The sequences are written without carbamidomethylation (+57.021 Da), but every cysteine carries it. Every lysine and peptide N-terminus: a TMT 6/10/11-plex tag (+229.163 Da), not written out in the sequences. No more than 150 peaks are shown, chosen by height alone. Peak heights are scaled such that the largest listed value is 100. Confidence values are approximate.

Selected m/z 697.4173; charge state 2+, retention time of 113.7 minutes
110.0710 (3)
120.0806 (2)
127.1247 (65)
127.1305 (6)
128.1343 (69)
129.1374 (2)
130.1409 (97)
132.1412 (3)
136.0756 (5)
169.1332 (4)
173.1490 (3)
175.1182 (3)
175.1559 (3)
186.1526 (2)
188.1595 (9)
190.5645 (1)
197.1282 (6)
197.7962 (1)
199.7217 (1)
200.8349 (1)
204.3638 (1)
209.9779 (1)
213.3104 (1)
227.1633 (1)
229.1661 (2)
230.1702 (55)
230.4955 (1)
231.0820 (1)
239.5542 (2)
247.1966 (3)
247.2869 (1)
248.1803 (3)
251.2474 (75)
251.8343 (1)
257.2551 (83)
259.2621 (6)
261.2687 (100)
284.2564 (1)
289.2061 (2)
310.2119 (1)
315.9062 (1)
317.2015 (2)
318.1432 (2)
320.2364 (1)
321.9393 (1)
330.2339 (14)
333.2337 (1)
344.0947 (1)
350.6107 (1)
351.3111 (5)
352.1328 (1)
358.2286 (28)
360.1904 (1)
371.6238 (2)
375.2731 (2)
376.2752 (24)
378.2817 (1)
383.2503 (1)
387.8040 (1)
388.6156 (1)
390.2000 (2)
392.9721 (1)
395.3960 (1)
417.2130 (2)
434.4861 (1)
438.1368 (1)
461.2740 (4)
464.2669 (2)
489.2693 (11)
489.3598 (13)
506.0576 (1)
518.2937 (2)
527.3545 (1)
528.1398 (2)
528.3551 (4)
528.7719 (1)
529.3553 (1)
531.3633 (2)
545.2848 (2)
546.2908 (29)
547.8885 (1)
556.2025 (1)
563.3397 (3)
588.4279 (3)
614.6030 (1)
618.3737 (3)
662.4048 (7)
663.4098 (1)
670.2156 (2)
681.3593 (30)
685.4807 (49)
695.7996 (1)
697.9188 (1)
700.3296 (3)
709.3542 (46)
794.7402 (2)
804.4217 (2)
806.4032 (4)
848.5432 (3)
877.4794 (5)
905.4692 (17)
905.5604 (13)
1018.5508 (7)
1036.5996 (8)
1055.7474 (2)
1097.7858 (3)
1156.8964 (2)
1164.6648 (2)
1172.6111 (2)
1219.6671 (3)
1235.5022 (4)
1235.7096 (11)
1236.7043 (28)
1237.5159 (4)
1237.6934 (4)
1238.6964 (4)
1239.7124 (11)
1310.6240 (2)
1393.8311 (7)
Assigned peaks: 127.1247 -> reporter ion, 127.1305 -> reporter ion, 128.1343 -> reporter ion, 129.1374 -> reporter ion, 130.1409 -> reporter ion, 136.0756 -> Imm-Y, 230.1702 -> tag ion, 310.2119 -> internal PVI, 318.1432 -> internal GYP, 330.2339 -> a_1, 352.1328 -> internal MGY, 358.2286 -> b_1, 360.1904 -> internal YPV, 376.2752 -> y_1, 417.2130 -> internal GYPV, 461.2740 -> a_2, 489.2693 -> b_2, 489.3598 -> y_2, 518.2937 -> a_3, 546.2908 -> b_3, 588.4279 -> y_3, 681.3593 -> a_4, 685.4807 -> y_4, 709.3542 -> b_4, 806.4032 -> b_5, 848.5432 -> y_5, 877.4794 -> a_6, 905.4692 -> b_6, 905.5604 -> y_6, 1018.5508 -> b_7, 1036.5996 -> y_7, 1393.8311 -> parent
Peptide: QMGYPVIK - firm, 99%
Mods: only the fixed ones | Molecular formula: C59[13C]8H110N12[15N]2O15S | Error: -0.3 ppm | Matched intensity: 57% | Backbone bonds with an ion: 7 of 7 | Observed mass: 1392.820 Da | Order not shown by the fragments: none

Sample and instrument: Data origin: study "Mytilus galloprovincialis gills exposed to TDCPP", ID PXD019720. organism=Mytilus galloprovincialis. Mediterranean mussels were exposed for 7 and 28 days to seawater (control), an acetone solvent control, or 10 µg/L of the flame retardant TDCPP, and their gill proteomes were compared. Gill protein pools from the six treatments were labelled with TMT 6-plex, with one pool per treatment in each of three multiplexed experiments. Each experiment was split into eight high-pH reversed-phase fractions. Proteins were digested with trypsin. Mass spectrometer: LTQ Orbitrap Elite.